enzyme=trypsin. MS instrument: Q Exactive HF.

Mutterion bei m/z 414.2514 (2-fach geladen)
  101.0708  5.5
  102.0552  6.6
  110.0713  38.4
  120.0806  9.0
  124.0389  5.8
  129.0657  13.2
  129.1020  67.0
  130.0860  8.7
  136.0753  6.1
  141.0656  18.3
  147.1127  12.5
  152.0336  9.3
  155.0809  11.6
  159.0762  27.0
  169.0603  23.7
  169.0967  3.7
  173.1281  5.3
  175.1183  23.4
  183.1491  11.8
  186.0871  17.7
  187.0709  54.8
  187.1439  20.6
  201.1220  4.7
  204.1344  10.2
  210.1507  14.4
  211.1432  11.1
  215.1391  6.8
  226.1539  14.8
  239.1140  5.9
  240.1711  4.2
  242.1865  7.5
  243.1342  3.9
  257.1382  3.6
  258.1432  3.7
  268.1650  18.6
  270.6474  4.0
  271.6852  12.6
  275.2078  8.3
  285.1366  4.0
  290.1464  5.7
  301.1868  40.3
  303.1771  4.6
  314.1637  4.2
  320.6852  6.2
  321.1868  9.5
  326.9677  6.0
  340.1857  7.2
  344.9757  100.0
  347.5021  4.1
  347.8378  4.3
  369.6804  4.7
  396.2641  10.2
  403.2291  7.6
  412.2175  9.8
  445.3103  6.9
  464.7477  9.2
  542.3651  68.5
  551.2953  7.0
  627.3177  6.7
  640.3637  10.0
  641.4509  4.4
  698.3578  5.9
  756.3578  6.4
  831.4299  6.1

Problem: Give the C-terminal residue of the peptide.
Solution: Lysine [K].

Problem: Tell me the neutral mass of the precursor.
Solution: Computed: 826.488 Da. Method: (m/z − 1.00728) × 2.

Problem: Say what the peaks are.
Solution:
147.1127 → y1
275.2078 → y2
445.3103 → y4
542.3651 → y5
271.6852 → y5++
187.0709 → b2
129.1020 → y1-H2O
130.0860 → y1-NH3
169.0603 → b2-H2O
159.0762 → a2
258.1432 → a3
268.1650 → int. PGL
102.0552 → imm. E

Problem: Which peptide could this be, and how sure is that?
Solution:
1. GEVPGLKK (0.95)

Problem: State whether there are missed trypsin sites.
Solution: 1 found, after K7.